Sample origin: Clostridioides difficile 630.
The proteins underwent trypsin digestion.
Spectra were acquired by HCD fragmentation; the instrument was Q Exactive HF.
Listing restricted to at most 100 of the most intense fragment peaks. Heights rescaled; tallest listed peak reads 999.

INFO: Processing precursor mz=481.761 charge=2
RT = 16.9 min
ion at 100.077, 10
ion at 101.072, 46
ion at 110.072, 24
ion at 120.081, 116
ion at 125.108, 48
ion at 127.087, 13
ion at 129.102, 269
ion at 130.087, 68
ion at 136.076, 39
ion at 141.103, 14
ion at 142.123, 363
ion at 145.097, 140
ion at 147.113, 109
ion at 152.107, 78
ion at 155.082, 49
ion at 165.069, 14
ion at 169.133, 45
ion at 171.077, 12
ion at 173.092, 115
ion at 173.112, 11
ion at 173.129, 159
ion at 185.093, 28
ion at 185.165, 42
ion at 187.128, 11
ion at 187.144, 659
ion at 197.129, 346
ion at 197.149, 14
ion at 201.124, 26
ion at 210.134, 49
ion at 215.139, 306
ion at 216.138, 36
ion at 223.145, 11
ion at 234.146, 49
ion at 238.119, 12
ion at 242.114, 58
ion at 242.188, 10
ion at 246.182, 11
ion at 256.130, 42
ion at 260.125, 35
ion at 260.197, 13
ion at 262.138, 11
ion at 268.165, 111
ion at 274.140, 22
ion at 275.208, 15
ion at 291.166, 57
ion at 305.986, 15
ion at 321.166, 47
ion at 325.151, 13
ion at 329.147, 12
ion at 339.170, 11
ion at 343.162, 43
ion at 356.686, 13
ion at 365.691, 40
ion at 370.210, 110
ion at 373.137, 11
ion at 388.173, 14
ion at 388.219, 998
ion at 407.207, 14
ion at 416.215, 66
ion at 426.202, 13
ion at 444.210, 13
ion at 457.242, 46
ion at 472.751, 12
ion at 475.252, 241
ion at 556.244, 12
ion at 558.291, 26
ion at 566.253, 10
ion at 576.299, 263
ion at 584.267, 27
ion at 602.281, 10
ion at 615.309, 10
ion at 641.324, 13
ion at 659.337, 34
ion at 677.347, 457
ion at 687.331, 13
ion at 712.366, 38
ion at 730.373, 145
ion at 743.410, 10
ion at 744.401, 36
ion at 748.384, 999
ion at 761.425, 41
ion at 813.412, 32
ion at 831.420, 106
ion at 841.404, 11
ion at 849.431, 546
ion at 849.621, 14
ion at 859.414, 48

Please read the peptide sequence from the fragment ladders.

Precursor record: m/z 481.761 | charge 2+ | neutral mass 961.507 Da.

y series, read from the C-terminus, beginning at water plus a proton (19.018):
y1 147.113: +128.095 = K
y2 234.146: +87.033 = S
y3 291.166: +57.020 = G
y4 388.219: +97.053 = P
y5 475.252: +87.033 = S
y6 576.299: +101.047 = T
y7 677.347: +101.048 = T
y8 748.384: +71.037 = A
y9 849.431: +101.047 = T
The whole peptide (MH+) lies 113.08 above the last y ion, matching L/I

The matched peptide is ITATTSPGSK, calculated mass 961.508 Da. Caveat: nothing in these steps tells L from I.

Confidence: very strong, 99%
Assigned peaks: 748.38 -> y8 | 388.22 -> y4 | 187.14 -> a2 | 849.43 -> y9 | 677.35 -> y7 | 197.13 -> b2-H2O | 215.14 -> b2 | 129.10 -> y1-H2O | 576.30 -> y6 | 475.25 -> y5 | 730.37 -> y8-H2O | 145.10 -> TA-CO internal | 173.09 -> TA internal | 268.17 -> b3-H2O | 370.21 -> y4-H2O | 147.11 -> y1 | 831.42 -> y9-H2O | 130.09 -> y1-NH3 | 416.22 -> y9-H2O^2 | 242.11 -> SPG internal | 291.17 -> y3 | 155.08 -> PG internal | 234.15 -> y2 | 457.24 -> y5-H2O | 343.16 -> TSPG internal | 365.69 -> y8-H2O^2 | 659.34 -> y7-H2O | 185.09 -> SP internal | 558.29 -> y6-H2O | 274.14 -> y3-NH3 | 127.09 -> PG-CO internal | 329.15 -> SPGS internal